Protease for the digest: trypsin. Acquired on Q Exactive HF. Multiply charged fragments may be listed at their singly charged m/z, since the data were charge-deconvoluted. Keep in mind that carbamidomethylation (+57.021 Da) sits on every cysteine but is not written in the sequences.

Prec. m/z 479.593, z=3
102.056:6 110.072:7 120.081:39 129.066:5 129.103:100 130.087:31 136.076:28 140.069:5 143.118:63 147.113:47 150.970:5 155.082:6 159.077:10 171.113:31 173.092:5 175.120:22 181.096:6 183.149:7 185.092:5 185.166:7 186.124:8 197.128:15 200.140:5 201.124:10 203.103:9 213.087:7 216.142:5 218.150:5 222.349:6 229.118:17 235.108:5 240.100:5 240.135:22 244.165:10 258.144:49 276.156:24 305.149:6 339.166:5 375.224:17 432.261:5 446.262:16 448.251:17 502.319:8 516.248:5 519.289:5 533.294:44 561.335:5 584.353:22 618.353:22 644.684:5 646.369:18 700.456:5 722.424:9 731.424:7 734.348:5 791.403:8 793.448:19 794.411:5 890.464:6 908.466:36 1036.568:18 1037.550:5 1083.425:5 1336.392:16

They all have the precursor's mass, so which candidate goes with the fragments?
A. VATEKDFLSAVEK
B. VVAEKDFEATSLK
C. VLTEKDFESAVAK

Option A, VATEKDFLSAVEK.

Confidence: very strong, 99%
Fragment annotation:
  129.103 y(1)-H2O
  143.118 a(2)
  258.144 y(2)-H2O
  147.113 y(1)
  533.294 y(5)
  120.081 Imm-F
  908.466 y(8)
  171.113 b(2)
  130.087 y(1)-NH3
  276.156 y(2)
  793.448 y(7)
  1036.568 y(9)
  229.118 internal VE
  375.224 y(3)
  446.262 y(4)
  244.165 a(3)
  201.124 internal LS
  159.077 internal SA
  890.464 y(8)-H2O
  155.082 internal AT-H2O
  102.056 Imm-E
  173.092 internal AT